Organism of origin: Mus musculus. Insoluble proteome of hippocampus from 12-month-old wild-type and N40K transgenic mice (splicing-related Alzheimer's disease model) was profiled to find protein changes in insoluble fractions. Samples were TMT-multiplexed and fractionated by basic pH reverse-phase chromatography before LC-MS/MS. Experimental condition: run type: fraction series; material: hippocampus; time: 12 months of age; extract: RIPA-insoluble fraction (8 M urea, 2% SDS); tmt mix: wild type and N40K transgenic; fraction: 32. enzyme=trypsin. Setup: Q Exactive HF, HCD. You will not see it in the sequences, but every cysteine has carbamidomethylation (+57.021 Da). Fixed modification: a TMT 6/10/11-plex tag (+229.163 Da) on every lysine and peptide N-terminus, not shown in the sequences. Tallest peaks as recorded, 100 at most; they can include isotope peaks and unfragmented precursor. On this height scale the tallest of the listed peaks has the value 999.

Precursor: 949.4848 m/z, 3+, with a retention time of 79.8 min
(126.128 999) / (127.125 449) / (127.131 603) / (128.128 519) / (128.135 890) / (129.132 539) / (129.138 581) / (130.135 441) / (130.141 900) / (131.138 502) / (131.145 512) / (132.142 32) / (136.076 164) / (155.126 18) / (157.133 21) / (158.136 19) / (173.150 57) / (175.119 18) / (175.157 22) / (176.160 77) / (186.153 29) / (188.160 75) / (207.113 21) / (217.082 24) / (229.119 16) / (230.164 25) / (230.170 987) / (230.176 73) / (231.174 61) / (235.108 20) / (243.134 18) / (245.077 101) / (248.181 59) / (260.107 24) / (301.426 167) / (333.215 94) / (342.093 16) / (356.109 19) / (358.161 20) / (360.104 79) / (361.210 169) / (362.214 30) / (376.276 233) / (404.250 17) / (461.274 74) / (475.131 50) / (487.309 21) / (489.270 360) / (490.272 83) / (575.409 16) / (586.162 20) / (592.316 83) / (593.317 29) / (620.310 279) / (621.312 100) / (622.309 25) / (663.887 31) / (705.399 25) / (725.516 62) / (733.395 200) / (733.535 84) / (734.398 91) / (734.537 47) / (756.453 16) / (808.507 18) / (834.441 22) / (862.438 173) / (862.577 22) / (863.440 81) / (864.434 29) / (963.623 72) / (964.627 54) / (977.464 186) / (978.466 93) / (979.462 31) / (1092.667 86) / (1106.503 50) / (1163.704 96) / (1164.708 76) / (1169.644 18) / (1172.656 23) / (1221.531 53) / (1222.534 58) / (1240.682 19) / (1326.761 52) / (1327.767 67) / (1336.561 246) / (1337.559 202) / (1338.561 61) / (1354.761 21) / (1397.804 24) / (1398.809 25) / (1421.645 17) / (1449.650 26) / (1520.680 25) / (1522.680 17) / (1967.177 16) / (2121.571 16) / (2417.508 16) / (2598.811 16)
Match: MQMLEDEDDLAYAETEKK
Probability: 0.99
Molecular formula: C114[13C]12H203N24[15N]3O42S2 | Monoisotopic mass: 2845.4334 Da | Precursor error: -0.3 ppm | Intensity explained: 92% | Protein: Cytoplasmic dynein 1 heavy chain 1 (Dync1h1, Q9JHU4) | Protein's organism: Mus musculus | Measured neutral mass: 2845.433 Da
Peak assignments: 126.128: tag reporter, 127.125: tag reporter, 127.131: tag reporter, 128.128: tag reporter, 128.135: tag reporter, 129.132: tag reporter, 129.138: tag reporter, 130.135: tag reporter, 130.141: tag reporter, 131.138: tag reporter, 131.145: tag reporter, 132.142: tag reporter isotope, 136.076: Imm-Y, 207.113: internal AY-CO, 217.082: internal ED-CO, 229.119: internal DL, 230.170: tag ion, 231.174: tag ion isotope, 235.108: internal AY, 243.134: internal LE, 245.077: internal ED, 260.107: internal QM, 333.215: a1+, 342.093: internal DED-H2O, 358.161: internal LED, 360.104: internal DED, 361.210: b1+, 362.214: b1+ isotope, 376.276: y1+, 461.274: a2+, 475.131: internal DEDD, 487.309: internal EK, 489.270: b2+, 490.272: b2+ isotope, 592.316: a3+, 593.317: a3+ isotope, 620.310: b3+, 621.312: b3+ isotope, 663.887: y7++, 705.399: a4+, 733.395: b4+, 733.535: y2+, 734.398: b4+ isotope, 734.537: y2+ isotope, 834.441: a5+, 862.438: b5+, 862.577: y3+, 863.440: b5+ isotope, 963.623: y4+, 964.627: y4+ isotope, 977.464: b6+, 978.466: b6+ isotope, 979.462: b6+ 2nd isotope, 1092.667: y5+, 1106.503: b7+, 1163.704: y6+, 1164.708: y6+ isotope, 1221.531: b8+, 1222.534: b8+ isotope, 1326.761: y7+, 1327.767: y7+ isotope, 1336.561: b9+, 1337.559: b9+ isotope, 1338.561: b9+ 2nd isotope, 1397.804: y8+, 1398.809: y8+ isotope, 1421.645: a10+, 1449.650: b10+, 1520.680: b11+